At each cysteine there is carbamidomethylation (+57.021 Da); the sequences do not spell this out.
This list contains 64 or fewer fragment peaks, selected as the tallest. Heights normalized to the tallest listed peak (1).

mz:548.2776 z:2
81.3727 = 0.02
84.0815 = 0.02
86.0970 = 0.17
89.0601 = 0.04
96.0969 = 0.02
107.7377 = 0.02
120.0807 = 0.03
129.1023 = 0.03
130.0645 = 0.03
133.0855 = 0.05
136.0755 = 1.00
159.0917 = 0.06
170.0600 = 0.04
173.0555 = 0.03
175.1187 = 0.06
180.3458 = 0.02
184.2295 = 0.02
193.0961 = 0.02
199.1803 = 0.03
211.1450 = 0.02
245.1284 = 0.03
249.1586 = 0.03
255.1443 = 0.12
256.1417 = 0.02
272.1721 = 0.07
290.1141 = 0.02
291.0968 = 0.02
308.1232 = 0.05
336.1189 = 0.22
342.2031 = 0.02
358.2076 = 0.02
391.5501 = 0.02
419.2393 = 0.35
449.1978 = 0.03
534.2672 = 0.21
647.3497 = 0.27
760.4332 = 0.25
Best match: DGYLIDFPR (99%)
Elemental formula: C51H74N12O15; Monoisotopic mass: 1094.5397 Da; Precursor error: +0.9 ppm; Explained intensity: 84%; Bond coverage: 7 of 8; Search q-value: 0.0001; From protein: Nucleoside phosphorylase domain-containing protein (ASPBRDRAFT_656341, A0A1L9V2I8); Position in protein: 316-324; Order taken from the database: D1-G2
Ions assigned:
m/z 86.10: Imm-L/I
m/z 120.08: Imm-F
m/z 136.08: Imm-Y
m/z 173.06: b2
m/z 175.12: y1
m/z 245.13: int. FP
m/z 255.14: y2-17
m/z 272.17: y2
m/z 308.12: a3
m/z 336.12: b3
m/z 342.20: int. LID
m/z 419.24: y3
m/z 449.20: b4
m/z 534.27: y4
m/z 647.35: y5
m/z 760.43: y6

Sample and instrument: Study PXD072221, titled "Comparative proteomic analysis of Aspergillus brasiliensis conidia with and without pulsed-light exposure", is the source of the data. This sample is of Aspergillus brasiliensis CBS 101740 origin. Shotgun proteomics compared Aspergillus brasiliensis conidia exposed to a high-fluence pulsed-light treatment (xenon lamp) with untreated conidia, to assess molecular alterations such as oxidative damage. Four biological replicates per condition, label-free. Conditions of this sample: strain: CBS 101740; material: conidia; treatment: pulsed light; dose: 1.24 J/cm2. The proteins had been digested by trypsin. Spectra were acquired on Q Exactive HF.